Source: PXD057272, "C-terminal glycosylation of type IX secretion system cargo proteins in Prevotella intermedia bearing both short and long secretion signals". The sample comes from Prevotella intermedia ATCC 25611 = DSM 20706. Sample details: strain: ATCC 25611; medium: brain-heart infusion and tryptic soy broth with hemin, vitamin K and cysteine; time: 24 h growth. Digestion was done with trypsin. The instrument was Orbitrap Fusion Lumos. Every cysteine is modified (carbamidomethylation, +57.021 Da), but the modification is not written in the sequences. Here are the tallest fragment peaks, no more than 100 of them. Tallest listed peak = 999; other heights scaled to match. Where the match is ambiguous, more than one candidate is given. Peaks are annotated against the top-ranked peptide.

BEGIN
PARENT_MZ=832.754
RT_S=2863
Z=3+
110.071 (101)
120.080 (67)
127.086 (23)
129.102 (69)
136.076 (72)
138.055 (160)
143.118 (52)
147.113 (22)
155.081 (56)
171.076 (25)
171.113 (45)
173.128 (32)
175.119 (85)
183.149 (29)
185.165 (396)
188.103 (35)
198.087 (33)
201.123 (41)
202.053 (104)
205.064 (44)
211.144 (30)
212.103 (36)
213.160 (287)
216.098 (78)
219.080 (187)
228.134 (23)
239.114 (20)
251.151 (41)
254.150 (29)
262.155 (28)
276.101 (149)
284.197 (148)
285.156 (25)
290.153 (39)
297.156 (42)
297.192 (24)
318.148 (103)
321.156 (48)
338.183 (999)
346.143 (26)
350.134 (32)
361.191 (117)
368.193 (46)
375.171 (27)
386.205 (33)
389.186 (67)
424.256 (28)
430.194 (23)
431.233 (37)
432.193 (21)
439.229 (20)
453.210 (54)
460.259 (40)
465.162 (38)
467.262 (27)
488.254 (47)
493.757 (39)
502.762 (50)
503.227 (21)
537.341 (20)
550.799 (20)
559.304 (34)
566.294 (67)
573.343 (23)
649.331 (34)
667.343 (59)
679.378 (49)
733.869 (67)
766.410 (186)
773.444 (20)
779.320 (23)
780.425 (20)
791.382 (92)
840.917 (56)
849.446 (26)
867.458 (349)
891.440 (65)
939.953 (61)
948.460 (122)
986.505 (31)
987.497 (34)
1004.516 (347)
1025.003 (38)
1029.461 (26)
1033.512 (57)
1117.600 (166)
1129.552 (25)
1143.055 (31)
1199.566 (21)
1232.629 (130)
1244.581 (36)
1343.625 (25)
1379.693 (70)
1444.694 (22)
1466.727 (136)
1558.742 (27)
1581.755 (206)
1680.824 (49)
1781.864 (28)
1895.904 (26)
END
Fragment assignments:
175.119 → y1
338.183 → y2
453.210 → y3
566.294 → y4
679.378 → y5
766.410 → y6
867.458 → y7
1004.516 → y8
502.762 → y8++
1117.600 → y9
559.304 → y9++
1232.629 → y10
1379.693 → y11
1466.727 → y12
733.869 → y12++
1581.755 → y13
791.382 → y13++
1680.824 → y14
840.917 → y14++
1781.864 → y15
891.440 → y15++
1895.904 → y16
948.460 → y16++
1033.512 → y18++
213.160 → b2
284.197 → b3
431.233 → b4
488.254 → b5
321.156 → y2-NH3
849.446 → y7-H2O
986.505 → y8-H2O
987.497 → y8-NH3
493.757 → y8-H2O++
939.953 → y16-NH3++
1025.003 → y18-NH3++
424.256 → b5-CH4SO
537.341 → b6-CH4SO
185.165 → a2
460.259 → a5
143.118 → internal-VA-CO
171.113 → internal-VA
173.128 → internal-TV-CO
188.103 → internal-NT-CO
198.087 → internal-NT-H2O
201.123 → internal-TV
205.064 → internal-M[Oxidation]G
216.098 → internal-NT
219.080 → internal-AM[Oxidation]
228.134 → internal-IN
239.114 → internal-HT
251.151 → internal-IH
276.101 → internal-AM[Oxidation]G
285.156 → internal-GIN
318.148 → internal-VAM[Oxidation]
350.134 → internal-DSF
375.171 → internal-VAM[Oxidation]G
386.205 → internal-GINT
389.186 → internal-AM[Oxidation]GI
430.194 → internal-NTVD
432.193 → internal-M[Oxidation]GIN
439.229 → internal-IHTS
465.162 → internal-DSFD
110.071 → immonium H
120.080 → immonium F
136.076 → immonium Y
Peptide call: IVAM[Oxidation]GINTVDSFDIHTSILDYR
Reliability: almost certain
Formula: C110H174N28O36S | Explained intensity: 82% | Bonds covered: 20 of 21 | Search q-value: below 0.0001 | Organism: Prevotella intermedia